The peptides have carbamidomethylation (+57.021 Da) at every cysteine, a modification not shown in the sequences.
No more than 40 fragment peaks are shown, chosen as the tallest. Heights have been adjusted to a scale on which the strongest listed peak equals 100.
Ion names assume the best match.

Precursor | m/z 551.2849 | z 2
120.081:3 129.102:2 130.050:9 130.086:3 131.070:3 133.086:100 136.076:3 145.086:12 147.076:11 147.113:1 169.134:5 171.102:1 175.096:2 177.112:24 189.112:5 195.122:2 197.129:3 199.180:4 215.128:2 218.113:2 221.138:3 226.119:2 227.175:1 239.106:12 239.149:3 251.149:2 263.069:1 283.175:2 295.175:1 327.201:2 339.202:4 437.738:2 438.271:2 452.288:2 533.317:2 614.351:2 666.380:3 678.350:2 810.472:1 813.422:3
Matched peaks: y1 +Q 147.076 | y2 +A 218.113 | b3 +LPQ 339.202 | b4 +L 452.288 | b6 +VD 666.380 | b7 +M(ox) 813.422 | y1-NH3 130.050
Peptide call: LPQLVDM(ox)AAQ (confidence 0.90)
Mods: oxidation on M7
Chemical formula: C47H80N12O16S
Error: +1.5 ppm
Explained intensity: 13%
Backbone bonds with an ion: 6 of 9
Precursor neutral mass: 1100.555 Da
Cleavage: one end was not made by the enzyme
Order taken from the database: L1-Q3, V5-D6

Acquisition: This one is from Homo sapiens. Cell lysates (1 mg protein) enriched on multiplexed kinase inhibitor beads, eluted, reduced/alkylated, trypsin digested, C18 desalted; 120-min nanoLC gradient on 25 cm EASY-Spray C18, Orbitrap Exploris 480 DDA HCD. Sample details: strain: SMS-CTR; material: rhabdomyosarcoma cell line; genotype: HRAS Q61K mutant; extract: multiplexed kinase inhibitor bead enrichment. Enzyme: trypsin. Fragmentation type: HCD.